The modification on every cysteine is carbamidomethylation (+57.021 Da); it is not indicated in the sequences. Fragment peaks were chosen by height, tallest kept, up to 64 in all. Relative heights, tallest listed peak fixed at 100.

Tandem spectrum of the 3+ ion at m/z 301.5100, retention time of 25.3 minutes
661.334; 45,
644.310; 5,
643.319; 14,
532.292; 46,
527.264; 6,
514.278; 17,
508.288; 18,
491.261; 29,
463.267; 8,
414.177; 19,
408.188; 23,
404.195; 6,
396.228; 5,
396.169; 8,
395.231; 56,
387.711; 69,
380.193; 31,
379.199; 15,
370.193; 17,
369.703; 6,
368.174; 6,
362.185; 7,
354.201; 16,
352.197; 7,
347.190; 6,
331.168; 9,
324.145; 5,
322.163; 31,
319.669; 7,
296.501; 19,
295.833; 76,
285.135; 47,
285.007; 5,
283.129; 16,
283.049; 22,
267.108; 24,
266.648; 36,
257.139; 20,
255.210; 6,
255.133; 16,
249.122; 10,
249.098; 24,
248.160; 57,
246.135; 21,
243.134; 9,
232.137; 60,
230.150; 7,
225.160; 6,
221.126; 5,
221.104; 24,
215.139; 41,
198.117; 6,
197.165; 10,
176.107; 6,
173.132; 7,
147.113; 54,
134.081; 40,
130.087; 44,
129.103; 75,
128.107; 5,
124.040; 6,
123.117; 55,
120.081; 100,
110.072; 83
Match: KLEHFTK
Estimated confidence: very strong, 99%
Backbone bonds with an ion: 6 of 6 | Source protein: F-actin-uncapping protein LRRC16A (CARMIL1, Q5VZK9) | Measured neutral mass: 901.508 Da | Order not shown by the fragments: none
Assigned peaks: 120.08 = imm. F | 110.07 = imm. H | 295.83 = parent-NH3^3+ | 129.10 = y(1)-H2O | 387.71 = y(6)^2+ | 248.16 = y(2) | 395.23 = y(3) | 147.11 = y(1) | 285.14 = internal-HF | 532.29 = y(4) | 661.33 = y(5) | 130.09 = y(1)-NH3 | 215.14 = internal-LE-CO | 266.65 = y(4)^2+ | 322.16 = y(5)-H2O^2+ | 380.19 = internal-LEH | 491.26 = b(4)-NH3 | 249.10 = internal-EH-H2O | 267.11 = internal-EH | 246.14 = b(4)-NH3^2+ | 257.14 = internal-HF-CO | 414.18 = internal-EHF | 508.29 = b(4) | 514.28 = y(4)-H2O | 370.19 = b(6)-NH3^2+ | 354.20 = b(3)-NH3 | 379.20 = y(6)-NH3^2+ | 643.32 = y(5)-H2O | 249.12 = internal-FT | 243.13 = internal-LE | 331.17 = y(5)^2+ | 396.17 = internal-EHF-H2O | 319.67 = b(5)-NH3^2+ | 362.19 = internal-LEH-H2O | 230.15 = y(2)-H2O | 527.26 = internal-LEHF | 198.12 = y(3)^2+ | 225.16 = b(2)-NH3 | 369.70 = b(6)-H2O^2+ | 644.31 = y(5)-NH3

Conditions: The sample under study is from Homo sapiens. Protein cleavage by trypsin. Ion dissociation was performed by HCD.